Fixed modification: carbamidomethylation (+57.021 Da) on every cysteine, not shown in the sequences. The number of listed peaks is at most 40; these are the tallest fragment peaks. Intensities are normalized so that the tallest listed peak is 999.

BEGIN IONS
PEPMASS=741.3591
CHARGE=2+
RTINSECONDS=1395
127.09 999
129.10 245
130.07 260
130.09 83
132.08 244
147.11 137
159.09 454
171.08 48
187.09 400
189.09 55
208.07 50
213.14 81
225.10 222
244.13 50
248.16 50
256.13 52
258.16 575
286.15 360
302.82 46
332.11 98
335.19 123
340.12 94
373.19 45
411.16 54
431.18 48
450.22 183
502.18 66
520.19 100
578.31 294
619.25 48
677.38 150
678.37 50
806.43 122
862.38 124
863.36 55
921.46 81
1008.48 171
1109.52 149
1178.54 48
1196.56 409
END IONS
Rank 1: VWSTSDEVKDSTK (99%)
Chemical formula: C63H100N16O25; Matched intensity: 57%; Precursor neutral mass: 1480.704 Da
Marked peaks: 129.10: y1-H2O | 130.09: y1-NH3 | 147.11: y1 | 159.09: imm. W | 171.08: internal ST-H2O | 189.09: internal ST | 244.13: internal KD | 248.16: y2 | 258.16: a2 | 286.15: b2 | 332.11: internal SDE | 335.19: y3 | 373.19: b3 | 431.18: internal SDEV | 450.22: y4 | 578.31: y5 | 677.38: y6 | 806.43: y7 | 921.46: y8 | 1008.48: y9 | 1109.52: y10 | 1178.54: y11-H2O | 1196.56: y11

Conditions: Organisms in this study: Candida albicans and Proteus mirabilis HI4320. Sample details: strain: HI4320; medium: KBM cell culture medium; treatment: none (unconditioned medium); time: 5 h. Proteolytic enzyme: trypsin. The spectra were recorded on Q Exactive HF.